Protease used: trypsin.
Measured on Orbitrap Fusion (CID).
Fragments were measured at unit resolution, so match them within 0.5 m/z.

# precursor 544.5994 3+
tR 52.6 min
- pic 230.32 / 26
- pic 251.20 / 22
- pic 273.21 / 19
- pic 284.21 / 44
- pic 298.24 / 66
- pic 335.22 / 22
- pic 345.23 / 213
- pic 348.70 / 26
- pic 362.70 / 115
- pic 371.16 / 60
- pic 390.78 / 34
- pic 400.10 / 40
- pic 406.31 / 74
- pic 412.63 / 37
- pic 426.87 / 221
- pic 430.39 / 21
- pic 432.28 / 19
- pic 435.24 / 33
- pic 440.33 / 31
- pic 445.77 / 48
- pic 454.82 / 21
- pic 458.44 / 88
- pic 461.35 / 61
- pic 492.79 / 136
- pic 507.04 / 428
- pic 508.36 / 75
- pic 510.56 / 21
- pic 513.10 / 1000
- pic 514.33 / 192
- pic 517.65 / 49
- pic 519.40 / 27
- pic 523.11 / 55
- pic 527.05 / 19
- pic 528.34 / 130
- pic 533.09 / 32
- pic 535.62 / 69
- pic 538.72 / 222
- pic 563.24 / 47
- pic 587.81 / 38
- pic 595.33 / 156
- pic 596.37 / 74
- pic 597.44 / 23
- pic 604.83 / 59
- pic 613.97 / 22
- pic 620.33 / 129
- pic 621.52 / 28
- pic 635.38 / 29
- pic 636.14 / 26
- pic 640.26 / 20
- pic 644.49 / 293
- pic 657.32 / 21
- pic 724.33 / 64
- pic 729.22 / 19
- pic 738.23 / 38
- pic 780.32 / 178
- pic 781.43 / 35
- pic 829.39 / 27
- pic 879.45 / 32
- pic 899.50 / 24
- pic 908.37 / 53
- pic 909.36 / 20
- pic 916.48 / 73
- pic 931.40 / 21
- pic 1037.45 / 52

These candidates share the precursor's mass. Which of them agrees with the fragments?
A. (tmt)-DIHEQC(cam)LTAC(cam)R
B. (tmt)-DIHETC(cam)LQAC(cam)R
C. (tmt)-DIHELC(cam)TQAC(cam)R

Answer A: (tmt)-DIHEQC(cam)LTAC(cam)R.

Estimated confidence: near certain, 99%
Peak annotations: 335.22 -> y(2)+ +C(cam)R | 406.31 -> y(3)+ +A | 620.33 -> y(5)+ +LT | 780.32 -> y(6)+ +C(cam) | 390.78 -> y(6)++ | 908.37 -> y(7)+ +Q | 454.82 -> y(7)++ | 1037.45 -> y(8)+ +E | 519.40 -> y(8)++ | 587.81 -> y(9)++ +H | 644.49 -> y(10)++ +I | 345.23 -> b(1)+ +(tmt)-D | 458.44 -> b(2)+ +I | 595.33 -> b(3)+ +H | 724.33 -> b(4)+ +E | 362.70 -> b(4)++ | 426.87 -> b(5)++ +Q | 507.04 -> b(6)++ +C(cam) | 563.24 -> b(7)++ +L | 613.97 -> b(8)++ +T | 440.33 -> b(2)-H2O+ | 430.39 -> a(2)+ | 538.72 -> prec-H2O+++ | 596.37 -> b(3)+ M+1 | 621.52 -> y(5)+ M+1 | 781.43 -> y(6)+ M+1 | 909.36 -> y(7)+ M+1